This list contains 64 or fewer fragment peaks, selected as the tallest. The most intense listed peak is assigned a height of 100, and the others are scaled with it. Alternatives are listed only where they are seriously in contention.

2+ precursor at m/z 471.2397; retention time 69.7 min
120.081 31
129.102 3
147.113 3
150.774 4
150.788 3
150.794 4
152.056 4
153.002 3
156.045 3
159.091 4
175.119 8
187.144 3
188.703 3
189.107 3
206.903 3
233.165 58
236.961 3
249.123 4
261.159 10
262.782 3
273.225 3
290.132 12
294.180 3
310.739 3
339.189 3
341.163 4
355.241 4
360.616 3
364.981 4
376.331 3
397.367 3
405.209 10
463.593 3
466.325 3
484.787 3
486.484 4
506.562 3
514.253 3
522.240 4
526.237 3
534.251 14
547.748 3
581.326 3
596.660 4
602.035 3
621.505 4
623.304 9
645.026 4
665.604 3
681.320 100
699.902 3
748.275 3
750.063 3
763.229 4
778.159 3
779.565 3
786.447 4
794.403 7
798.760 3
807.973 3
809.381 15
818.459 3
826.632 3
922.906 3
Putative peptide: FIFETER - 99%
Formula: C44H64N10O13 | Theoretical neutral mass: 940.4654 Da | Bond coverage: 5 of 6 | Measured neutral mass: 940.465 Da
Fragment ions:
ion	m/z
y5	681.320
a2	233.165
imm F	120.081
y4	534.251
y3	405.209
b2	261.159
y1	175.119
y6	794.403
y5 2+	341.163

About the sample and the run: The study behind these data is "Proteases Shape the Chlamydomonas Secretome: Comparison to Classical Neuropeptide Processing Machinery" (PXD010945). Taxon: Chlamydomonas reinhardtii. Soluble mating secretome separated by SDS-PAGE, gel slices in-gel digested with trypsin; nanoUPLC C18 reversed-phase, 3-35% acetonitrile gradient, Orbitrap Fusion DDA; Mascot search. Sample conditions: material: soluble secretome of mating gametes; extract: SDS-PAGE gel slice, tryptic digest. The peptides come from proteins digested with trypsin. Spectra from Orbitrap Fusion.